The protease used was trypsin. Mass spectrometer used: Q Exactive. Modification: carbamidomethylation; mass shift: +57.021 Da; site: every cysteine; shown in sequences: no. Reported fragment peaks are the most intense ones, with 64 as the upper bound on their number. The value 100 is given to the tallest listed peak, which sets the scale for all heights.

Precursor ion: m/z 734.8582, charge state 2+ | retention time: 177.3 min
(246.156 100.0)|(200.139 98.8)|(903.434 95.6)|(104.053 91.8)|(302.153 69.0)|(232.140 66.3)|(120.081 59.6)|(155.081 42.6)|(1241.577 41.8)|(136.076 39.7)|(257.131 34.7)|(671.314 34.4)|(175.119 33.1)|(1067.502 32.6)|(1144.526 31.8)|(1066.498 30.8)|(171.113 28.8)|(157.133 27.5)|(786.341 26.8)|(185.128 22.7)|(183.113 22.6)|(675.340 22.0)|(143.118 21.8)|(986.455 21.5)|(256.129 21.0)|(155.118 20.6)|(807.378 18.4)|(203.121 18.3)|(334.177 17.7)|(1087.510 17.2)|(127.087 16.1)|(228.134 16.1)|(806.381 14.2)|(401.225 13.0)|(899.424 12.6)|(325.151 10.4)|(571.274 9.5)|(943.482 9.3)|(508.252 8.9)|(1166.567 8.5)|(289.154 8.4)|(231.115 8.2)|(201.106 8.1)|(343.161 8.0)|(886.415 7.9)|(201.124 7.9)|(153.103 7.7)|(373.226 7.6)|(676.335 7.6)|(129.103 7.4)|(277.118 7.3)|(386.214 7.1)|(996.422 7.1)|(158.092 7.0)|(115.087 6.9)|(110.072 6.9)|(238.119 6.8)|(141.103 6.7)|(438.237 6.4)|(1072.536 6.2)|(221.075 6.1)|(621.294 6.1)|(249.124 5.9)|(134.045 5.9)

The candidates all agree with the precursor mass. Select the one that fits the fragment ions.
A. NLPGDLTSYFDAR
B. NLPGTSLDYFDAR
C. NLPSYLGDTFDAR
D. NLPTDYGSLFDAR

The answer is B. Totals of matched b and y ions: 9 for A, 12 for B, 7 for C and 7 for D.

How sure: 99%
Ion assignments: 120.081 -> F immonium | 136.076 -> Y immonium | 158.092 -> y1-NH3 | 175.119 -> y1 | 200.139 -> a2 | 228.134 -> b2 | 238.119 -> int PGT-H2O | 246.156 -> y2 | 256.129 -> int PGT | 343.161 -> int PGTS | 508.252 -> y4 | 571.274 -> int PGTSLD | 621.294 -> y11²⁺ | 671.314 -> y5 | 786.341 -> y6 | 899.424 -> y7 | 986.455 -> y8 | 1087.510 -> y9 | 1144.526 -> y10 | 1241.577 -> y11